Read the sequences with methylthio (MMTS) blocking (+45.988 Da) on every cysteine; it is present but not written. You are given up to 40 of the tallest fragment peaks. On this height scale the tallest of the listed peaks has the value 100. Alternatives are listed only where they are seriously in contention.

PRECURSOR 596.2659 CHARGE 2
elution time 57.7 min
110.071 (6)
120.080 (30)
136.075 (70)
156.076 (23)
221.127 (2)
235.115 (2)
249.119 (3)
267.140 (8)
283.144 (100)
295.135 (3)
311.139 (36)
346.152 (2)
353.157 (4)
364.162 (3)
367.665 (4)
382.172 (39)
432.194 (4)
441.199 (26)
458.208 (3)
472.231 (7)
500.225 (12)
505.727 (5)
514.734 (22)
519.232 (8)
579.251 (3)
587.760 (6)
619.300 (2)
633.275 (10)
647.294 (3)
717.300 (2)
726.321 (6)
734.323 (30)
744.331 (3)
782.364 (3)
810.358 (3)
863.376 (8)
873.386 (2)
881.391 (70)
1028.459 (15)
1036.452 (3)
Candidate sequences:
  YFFTNHPEH	0.99
Mods: none | Calculated monoisotopic mass: 1190.5145 Da | Matched intensity: 91% | Bond coverage: 7 of 8
Annotation: 110.071 = H immonium; 120.080 = F immonium; 136.075 = Y immonium; 156.076 = y(1)+; 283.144 = a(2)+; 311.139 = b(2)+; 353.157 = internal TNH; 364.162 = y(3)-H2O+; 367.665 = y(6)++; 382.172 = y(3)+; 432.194 = y(7)-H2O++; 441.199 = y(7)++; 458.208 = b(3)+; 500.225 = internal FTNH; 505.727 = y(8)-H2O++; 514.734 = y(8)++; 519.232 = y(4)+; 633.275 = y(5)+; 717.300 = y(6)-NH3+; 734.323 = y(6)+; 782.364 = a(6)+; 810.358 = b(6)+; 863.376 = y(7)-H2O+; 881.391 = y(7)+; 1028.459 = y(8)+; 1036.452 = b(8)+

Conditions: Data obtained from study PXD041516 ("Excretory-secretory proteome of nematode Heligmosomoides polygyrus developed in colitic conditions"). Organism: Heligmosomoides polygyrus bakeri. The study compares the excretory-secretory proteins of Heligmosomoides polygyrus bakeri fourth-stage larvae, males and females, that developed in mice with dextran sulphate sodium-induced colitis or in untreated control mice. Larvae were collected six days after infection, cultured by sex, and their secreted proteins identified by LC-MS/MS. Sample conditions: material: excretory-secretory products; time: L4 stage (6 days post infection). Digestion was done with trypsin. Instrument of acquisition: LTQ Orbitrap Elite.